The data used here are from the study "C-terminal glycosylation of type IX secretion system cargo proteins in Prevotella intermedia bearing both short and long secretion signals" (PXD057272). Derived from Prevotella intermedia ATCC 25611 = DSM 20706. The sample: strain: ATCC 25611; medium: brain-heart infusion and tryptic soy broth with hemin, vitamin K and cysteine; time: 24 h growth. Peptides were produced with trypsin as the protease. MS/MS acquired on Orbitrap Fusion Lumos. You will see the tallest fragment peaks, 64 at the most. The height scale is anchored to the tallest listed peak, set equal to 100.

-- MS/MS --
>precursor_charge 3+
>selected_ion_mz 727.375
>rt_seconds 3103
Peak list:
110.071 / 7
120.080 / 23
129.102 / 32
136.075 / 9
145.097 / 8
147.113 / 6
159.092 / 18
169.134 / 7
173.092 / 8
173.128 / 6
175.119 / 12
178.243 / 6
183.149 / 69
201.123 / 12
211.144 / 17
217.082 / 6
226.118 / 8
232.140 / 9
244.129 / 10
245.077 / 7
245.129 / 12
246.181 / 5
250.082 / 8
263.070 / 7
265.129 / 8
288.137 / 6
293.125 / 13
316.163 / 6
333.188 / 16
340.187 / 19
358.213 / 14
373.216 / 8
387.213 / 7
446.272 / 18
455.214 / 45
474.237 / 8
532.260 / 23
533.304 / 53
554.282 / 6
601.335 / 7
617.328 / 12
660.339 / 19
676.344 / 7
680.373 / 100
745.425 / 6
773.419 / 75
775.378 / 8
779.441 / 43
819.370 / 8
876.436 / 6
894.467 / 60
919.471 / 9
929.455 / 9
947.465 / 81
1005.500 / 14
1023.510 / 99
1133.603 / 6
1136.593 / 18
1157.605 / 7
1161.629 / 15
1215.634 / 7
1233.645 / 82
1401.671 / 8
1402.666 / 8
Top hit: unidentified